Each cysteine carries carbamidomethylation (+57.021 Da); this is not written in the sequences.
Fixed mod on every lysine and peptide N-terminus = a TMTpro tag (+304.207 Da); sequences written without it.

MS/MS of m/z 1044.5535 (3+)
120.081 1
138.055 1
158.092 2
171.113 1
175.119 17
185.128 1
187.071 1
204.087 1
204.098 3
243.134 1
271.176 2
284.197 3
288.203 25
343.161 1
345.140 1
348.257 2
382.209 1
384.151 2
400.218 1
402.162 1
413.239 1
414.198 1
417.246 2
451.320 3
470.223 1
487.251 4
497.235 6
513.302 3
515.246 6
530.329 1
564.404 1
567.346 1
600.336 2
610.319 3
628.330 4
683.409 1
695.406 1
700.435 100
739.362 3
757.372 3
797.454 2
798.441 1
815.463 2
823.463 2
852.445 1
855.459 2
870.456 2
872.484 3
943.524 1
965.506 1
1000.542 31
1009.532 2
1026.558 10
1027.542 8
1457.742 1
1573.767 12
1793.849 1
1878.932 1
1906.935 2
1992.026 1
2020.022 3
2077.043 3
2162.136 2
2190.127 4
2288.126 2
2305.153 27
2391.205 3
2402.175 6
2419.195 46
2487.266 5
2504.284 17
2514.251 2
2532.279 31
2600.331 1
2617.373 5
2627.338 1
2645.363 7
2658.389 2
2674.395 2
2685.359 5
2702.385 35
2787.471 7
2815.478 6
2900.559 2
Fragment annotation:
204.098 → y_2
1573.767 → b_10
1793.849 → b_12
1906.935 → b_13
2020.022 → b_14
2077.043 → b_15
2190.127 → b_16
2305.153 → b_17
2419.195 → b_18
2532.279 → b_19
2645.363 → b_20
2702.385 → b_21
2815.478 → b_22
187.071 → y_2-NH3
413.239 → y_4-NH3
271.176 → b_2-NH3 2+
2288.126 → b_17-NH3
2402.175 → b_18-NH3
2514.251 → b_19-H2O
2627.338 → b_20-H2O
2685.359 → b_21-NH3
1878.932 → a_13
1992.026 → a_14
2162.136 → a_16
2391.205 → a_18
2504.284 → a_19
2617.373 → a_20
2674.395 → a_21
2787.471 → a_22
284.197 → internal LLG
343.161 → internal LDN
Match: RPWEEGNREDGYLLGLDNLIGILAN 99%
PTMs: only the fixed ones; Calculated monoisotopic mass: 3130.6372 Da; Precursor mass error: +0.5 ppm; Share of listed intensity explained: 46%; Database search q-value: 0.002; Observed mass: 3130.639 Da; Order not fixed by the main ion series: R1-D10, G11-Y12, A24-N25

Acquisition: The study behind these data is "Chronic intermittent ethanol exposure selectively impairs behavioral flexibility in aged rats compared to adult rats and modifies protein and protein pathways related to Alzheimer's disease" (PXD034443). Sample species: Rattus norvegicus. Experimental condition: material: hippocampus; time: aged (70 weeks old at start); tmt mix: ethanol gavage and water gavage rats; fraction: 8. The protease here was trypsin. Analysis was carried out on Q Exactive HF.